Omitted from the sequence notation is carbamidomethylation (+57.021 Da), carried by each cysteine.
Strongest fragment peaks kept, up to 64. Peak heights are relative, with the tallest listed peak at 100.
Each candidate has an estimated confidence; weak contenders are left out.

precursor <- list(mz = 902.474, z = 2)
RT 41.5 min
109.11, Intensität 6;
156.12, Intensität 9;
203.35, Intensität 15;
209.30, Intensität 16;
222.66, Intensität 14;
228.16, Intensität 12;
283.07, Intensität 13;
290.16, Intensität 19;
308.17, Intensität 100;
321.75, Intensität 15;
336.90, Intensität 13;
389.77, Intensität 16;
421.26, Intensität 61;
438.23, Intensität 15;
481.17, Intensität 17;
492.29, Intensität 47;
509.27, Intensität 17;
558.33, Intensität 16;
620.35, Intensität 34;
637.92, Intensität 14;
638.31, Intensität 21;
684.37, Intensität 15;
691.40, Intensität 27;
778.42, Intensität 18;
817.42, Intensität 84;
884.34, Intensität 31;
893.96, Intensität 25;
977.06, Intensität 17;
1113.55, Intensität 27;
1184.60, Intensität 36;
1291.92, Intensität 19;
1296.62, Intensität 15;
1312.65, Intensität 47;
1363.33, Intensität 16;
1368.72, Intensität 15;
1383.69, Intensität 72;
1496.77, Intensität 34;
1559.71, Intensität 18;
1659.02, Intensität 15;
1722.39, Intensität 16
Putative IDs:
1) AVHLAQASFQIEAFGSK: very high
Neutral mass: 1802.933 Da | Residues the ladder does not order: A1-V2, F9-I11, F14-K17
Annotation: 290.16 b3-18, 308.17 b3, 421.26 b4, 438.23 y4, 492.29 b5, 509.27 y5, 620.35 b6, 638.31 y6, 691.40 b7, 778.42 b8, 817.42 y15^2+, 893.96 precursor-17^2+, 1113.55 y10, 1184.60 y11, 1312.65 y12, 1383.69 y13, 1496.77 y14

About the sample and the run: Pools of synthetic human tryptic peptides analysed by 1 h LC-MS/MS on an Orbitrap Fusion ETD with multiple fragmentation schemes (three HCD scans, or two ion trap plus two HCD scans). For these spectra the fragmentation method was HCD. No biological sample was used; the peptides were synthesised.